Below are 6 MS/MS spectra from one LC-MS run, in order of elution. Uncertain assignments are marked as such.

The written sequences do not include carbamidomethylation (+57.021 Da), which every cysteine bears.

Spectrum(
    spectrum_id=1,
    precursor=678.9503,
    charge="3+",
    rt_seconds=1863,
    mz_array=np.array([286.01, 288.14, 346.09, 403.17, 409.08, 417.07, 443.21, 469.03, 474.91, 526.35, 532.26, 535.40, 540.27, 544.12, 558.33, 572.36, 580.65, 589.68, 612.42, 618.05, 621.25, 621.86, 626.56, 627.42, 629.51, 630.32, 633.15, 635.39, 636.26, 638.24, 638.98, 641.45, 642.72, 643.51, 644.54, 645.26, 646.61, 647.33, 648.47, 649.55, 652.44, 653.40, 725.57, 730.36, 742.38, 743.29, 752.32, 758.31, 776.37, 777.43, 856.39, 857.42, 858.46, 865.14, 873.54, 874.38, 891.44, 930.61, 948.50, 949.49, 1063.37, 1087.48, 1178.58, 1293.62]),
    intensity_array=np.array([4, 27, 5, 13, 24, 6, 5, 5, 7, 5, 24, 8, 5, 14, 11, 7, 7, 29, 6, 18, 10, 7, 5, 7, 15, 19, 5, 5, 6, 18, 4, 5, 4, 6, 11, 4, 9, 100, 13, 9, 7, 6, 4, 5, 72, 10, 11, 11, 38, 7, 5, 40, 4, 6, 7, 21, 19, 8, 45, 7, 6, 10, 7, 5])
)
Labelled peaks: 288.14 -> y2, 403.17 -> y3, 443.21 -> b4, 474.91 -> y8++, 532.26 -> y4, 540.27 -> b5-H2O, 544.12 -> b10++, 558.33 -> b5, 589.68 -> y10++, 621.25 -> b12-H2O++, 630.32 -> b12++ or y5-NH3, 638.24 -> y11-H2O++, 647.33 -> y5, 648.47 -> y5 13C, 730.36 -> y13-H2O++, 742.38 -> b7, 743.29 -> b7 13C, 752.32 -> b14++, 758.31 -> y6-H2O, 776.37 -> y6, 777.43 -> y6 13C, 857.42 -> b8, 858.46 -> b8 13C, 874.38 -> b16++ or y7-NH3, 891.44 -> y7, 948.50 -> y8, 949.49 -> y8 13C, 1063.37 -> y9, 1087.48 -> b10, 1178.58 -> y10, 1293.62 -> y11
Peptide candidates: {"KQGEDLADN[+0.9840]DGDEDEDIR": "95%"}
Chemical formula: C79H123N23O40; Calculated monoisotopic mass: 2033.8298 Da

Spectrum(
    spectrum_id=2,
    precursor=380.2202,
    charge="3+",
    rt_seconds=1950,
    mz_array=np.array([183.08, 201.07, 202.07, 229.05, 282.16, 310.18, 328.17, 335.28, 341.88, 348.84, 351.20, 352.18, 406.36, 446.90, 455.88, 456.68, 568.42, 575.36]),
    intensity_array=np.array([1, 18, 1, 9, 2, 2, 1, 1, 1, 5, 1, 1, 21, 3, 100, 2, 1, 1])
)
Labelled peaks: 406.36 -> y7++
Peptide candidates: {"[+27.9949]-NGQKARPLAR": "35%", "something else": "65%"}

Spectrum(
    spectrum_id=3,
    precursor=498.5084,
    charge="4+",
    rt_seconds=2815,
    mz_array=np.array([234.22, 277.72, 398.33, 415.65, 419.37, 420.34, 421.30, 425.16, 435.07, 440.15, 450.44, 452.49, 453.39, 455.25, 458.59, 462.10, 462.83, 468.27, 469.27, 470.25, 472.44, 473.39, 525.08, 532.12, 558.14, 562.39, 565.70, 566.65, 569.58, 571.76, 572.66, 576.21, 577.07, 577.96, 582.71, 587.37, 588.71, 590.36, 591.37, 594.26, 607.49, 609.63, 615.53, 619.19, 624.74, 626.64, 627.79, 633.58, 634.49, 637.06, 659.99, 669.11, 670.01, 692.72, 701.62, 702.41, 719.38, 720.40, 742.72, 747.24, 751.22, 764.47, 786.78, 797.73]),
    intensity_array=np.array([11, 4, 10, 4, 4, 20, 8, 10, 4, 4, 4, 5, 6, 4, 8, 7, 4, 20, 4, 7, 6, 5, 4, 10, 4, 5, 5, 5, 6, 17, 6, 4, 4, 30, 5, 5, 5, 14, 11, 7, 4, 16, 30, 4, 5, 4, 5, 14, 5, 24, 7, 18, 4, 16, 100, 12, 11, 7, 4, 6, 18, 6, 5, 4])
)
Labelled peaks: 234.22 -> y2, 398.33 -> b3, 420.34 -> y3, 421.30 -> y3 13C, 425.16 -> b10+++ or y7++, 468.27 -> b11+++, 532.12 -> y13+++, 577.96 -> y14+++, 590.36 -> y5, 633.58 -> y10++, 637.06 -> b10++, 669.11 -> y11++, 701.62 -> b11++, 719.38 -> y6, 751.22 -> b12++
Peptide candidates: {"FIHTK[+27.9949]ANRFEEVAWSK": "30%", "FIHT[+27.9949]KANRFEEVAWSK": "30%", "[+27.9949]-FIHTKANRFEEVAWSK": "25%"}
Same sequence; the site is what is uncertain.

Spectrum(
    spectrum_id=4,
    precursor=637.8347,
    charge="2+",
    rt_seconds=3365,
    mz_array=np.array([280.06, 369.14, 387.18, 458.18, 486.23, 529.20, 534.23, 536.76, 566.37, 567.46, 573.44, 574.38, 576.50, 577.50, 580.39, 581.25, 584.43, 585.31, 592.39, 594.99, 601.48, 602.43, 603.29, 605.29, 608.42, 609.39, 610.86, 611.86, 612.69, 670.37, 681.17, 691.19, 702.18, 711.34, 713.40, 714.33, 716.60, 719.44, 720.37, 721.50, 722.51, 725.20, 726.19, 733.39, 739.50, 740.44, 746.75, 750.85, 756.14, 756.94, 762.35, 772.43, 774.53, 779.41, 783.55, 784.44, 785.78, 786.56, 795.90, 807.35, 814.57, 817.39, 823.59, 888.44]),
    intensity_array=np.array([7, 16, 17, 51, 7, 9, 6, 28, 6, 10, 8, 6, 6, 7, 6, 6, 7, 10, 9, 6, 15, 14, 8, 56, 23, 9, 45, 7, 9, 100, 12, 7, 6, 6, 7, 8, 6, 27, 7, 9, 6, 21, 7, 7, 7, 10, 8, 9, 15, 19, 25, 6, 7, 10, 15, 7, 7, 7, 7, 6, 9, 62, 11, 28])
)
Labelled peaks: 369.14 -> b4-H2O, 387.18 -> b4, 458.18 -> b5, 486.23 -> y4, 573.44 -> y5, 605.29 -> b6, 670.37 -> y6, 817.39 -> y7, 888.44 -> y8
Peptide candidates: {"[+27.9949]-VTSAAFPSPIEK": "85%", "something else": "15%"}
Chemical formula: C58H91N13O19; Calculated monoisotopic mass: 1273.6554 Da

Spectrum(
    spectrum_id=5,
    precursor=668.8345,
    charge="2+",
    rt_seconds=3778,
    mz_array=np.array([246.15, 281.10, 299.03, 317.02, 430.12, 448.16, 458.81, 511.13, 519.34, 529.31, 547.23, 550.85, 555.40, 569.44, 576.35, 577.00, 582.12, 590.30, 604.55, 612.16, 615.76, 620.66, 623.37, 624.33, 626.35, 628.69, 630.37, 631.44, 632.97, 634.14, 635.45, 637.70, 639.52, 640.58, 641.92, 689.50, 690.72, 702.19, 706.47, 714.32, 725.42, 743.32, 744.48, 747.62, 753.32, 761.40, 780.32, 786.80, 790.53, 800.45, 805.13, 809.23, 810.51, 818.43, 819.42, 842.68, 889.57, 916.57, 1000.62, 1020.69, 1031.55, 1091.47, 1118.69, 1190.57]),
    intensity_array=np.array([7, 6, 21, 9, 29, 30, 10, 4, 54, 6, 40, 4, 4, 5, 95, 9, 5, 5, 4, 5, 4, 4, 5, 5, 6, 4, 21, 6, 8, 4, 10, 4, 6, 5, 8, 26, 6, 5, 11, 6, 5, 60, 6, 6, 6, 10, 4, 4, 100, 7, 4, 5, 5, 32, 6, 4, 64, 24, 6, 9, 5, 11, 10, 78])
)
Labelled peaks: 246.15 -> y2, 299.03 -> b3-H2O, 317.02 -> b3, 430.12 -> b4-H2O, 448.16 -> b4, 519.34 -> y4, 529.31 -> b5-H2O, 547.23 -> b5, 576.35 -> y5, 630.37 -> b6-H2O, 631.44 -> b6-H2O 13C, 689.50 -> y6, 743.32 -> b7-H2O, 761.40 -> b7, 790.53 -> y7, 800.45 -> b8-H2O, 818.43 -> b8, 819.42 -> b8 13C, 889.57 -> y8, 1020.69 -> y9, 1091.47 -> b10, 1190.57 -> b11
Peptide candidates: {"[+27.9949]-SNSMVTLGCLVK": "80%", "SNS[+27.9949]MVTLGCLVK": "5%", "something else": "15%"}
Same sequence; the site is what is uncertain.

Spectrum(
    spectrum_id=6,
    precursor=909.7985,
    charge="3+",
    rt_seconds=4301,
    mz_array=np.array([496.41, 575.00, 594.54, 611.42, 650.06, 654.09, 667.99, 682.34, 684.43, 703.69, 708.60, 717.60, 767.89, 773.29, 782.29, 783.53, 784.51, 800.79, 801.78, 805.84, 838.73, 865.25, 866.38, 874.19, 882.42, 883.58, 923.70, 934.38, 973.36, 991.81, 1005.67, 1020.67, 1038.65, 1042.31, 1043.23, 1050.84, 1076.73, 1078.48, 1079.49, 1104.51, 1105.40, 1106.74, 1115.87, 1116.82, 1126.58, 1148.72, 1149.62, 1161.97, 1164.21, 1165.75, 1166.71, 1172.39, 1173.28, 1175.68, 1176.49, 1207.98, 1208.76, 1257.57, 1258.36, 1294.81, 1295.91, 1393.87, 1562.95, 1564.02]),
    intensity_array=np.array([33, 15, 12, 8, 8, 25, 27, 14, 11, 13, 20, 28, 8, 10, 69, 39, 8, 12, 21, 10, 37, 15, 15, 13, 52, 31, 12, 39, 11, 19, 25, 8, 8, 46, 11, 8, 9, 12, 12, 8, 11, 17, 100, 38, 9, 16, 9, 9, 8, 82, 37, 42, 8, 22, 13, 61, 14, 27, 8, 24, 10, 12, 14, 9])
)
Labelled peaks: none
Peptide candidates: no reliable match

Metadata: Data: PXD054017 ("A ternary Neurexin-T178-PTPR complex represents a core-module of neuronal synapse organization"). Species listed for the study: Mus musculus and Rattus norvegicus. The sample: material: brain membrane fraction; treatment: affinity purification with anti-NLGN3; method: Orbitrap Elite, CID top10. Proteolysis: trypsin. Frag. method: CID. Low-resolution MS/MS; allow 0.5 m/z on fragment masses.